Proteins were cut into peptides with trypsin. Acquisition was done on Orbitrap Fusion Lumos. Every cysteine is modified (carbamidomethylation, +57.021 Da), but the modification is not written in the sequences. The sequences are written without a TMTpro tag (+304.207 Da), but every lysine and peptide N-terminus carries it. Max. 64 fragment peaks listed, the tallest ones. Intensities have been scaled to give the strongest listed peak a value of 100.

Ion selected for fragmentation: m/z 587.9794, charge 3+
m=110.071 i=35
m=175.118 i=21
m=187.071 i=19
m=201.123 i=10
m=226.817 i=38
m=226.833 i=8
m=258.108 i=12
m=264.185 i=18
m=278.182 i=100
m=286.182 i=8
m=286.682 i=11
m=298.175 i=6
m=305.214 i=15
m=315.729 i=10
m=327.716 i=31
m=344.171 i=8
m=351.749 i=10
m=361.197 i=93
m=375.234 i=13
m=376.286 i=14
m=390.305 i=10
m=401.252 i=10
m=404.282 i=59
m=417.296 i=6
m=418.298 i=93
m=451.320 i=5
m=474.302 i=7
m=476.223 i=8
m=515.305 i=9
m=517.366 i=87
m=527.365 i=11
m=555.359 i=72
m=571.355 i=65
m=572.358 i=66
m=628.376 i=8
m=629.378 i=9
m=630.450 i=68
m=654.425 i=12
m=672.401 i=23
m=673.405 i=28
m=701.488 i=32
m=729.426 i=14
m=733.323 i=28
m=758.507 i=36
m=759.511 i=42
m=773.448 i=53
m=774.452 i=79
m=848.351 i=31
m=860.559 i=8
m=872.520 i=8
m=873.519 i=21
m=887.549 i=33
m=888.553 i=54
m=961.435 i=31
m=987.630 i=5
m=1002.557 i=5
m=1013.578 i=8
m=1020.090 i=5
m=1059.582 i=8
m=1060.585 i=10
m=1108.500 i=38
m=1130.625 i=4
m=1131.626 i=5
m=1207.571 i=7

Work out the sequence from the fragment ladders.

With m/z 587.9794 and charge 3+, the precursor has a neutral mass of 1760.916 Da.

y ladder as read from the C-terminus, with water plus a proton (19.018) as the base:
y1 175.118: +156.100 = R
y2 361.197: +186.079 = W
y3 476.223: +115.026 = D
y5 733.323: +257.100 = maybe A + W, or C(+57.02) + P, or E + Q; order not shown
y6 848.351: +115.028 = D
y7 961.435: +113.084 = L/I
y8 1108.500: +147.065 = F
y9 1207.571: +99.071 = V
Delta mass, final y ion to intact peptide (MH+): 554.35 = maybe H + L/I, after taking off the terminal +304.21; order not shown

We read the b series from the N-terminus, starting from a proton (1.007):
b1 418.298: +417.291 = L/I with the terminal +304.21
b2 555.359: +137.061 = H
b3 654.425: +99.066 = V

The steps fix LHVFLD[257.100]DWR, where a mass stands for residues that they leave open. Read L as L or I.

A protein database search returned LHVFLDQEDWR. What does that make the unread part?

257.100 Da is QE, whose residues add up to 257.101.
Peptide mass: 1760.917 Da (calculated).

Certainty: high, 99%
Fragment annotation:
110.071 immonium H
175.118 y1
278.182 b2++
305.214 cleaved tag
327.716 b3++
344.171 y2-NH3
361.197 y2
390.305 a1
401.252 b4++
418.298 b1
476.223 y3
515.305 b6++
527.365 a2
555.359 b2
654.425 b3
733.323 y5
848.351 y6
961.435 y7
1108.500 y8
1207.571 y9